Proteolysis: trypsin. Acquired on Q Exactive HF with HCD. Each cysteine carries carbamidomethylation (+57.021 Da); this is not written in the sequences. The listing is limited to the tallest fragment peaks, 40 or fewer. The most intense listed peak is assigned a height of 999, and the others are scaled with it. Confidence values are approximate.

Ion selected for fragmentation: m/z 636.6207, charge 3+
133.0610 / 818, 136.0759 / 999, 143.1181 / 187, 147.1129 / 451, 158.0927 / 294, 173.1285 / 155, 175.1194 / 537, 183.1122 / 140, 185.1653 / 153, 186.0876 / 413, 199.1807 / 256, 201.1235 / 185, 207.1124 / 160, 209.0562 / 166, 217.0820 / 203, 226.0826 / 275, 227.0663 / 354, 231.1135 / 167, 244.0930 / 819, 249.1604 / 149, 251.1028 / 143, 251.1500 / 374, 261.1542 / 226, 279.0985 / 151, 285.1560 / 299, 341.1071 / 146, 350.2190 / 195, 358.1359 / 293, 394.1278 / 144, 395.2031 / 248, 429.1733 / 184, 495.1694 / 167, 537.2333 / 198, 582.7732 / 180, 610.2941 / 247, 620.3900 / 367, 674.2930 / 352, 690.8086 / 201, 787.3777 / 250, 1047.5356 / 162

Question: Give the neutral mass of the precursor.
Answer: 1906.840 Da, i.e. (m/z − 1.00728) × 3.

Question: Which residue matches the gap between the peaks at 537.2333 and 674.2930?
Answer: Observed difference: 137.0597. Matching residue: histidine (H). Residue mass: 137.0589.

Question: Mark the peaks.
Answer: 147.1129 (y1 +K) | 261.1542 (y2 +N) | 537.2333 (y4 +M(+15.99)E) | 674.2930 (y5 +H) | 787.3777 (y6 +L) | 582.7732 (y9(2+) +YDV) | 690.8086 (y11(2+) +TD) | 244.0930 (b2 +DQ) | 358.1359 (b3 +N) | 429.1733 (b4 +A) | 610.2941 (y5-CH4SO) | 226.0826 (b2-H2O) | 227.0663 (b2-NH3) | 341.1071 (b3-NH3) | 158.0927 (int NA-CO) | 173.1285 (int VT-CO) | 183.1122 (int VT-H2O) | 186.0876 (int NA) | 201.1235 (int VT) | 217.0820 (int TD) | 251.1028 (int DY-CO) | 251.1500 (int LH) | 279.0985 (int DY) | 285.1560 (int NAV) | 350.2190 (int VLH) | 394.1278 (int DYD) | 495.1694 (int TDYD) | 136.0759 (Imm-Y)

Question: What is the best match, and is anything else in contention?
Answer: DQNAVTDYDVLHM(+15.99)ENK
Confidence: very strong

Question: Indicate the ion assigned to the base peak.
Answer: Ion Imm-Y is the peak at m/z 136.0759: the immonium ion of tyrosine.

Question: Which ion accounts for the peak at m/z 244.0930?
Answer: The signal at m/z 244.0930 is annotated b2: the first 2 residues (DQ), charge 1+.

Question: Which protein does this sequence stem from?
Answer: Moesin/ezrin/radixin homolog 1 (erm-1, G5EGU8, Caenorhabditis elegans), residues 523 to 538.

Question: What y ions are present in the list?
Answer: y1, y2, y4, y5, y6, y9 and y11.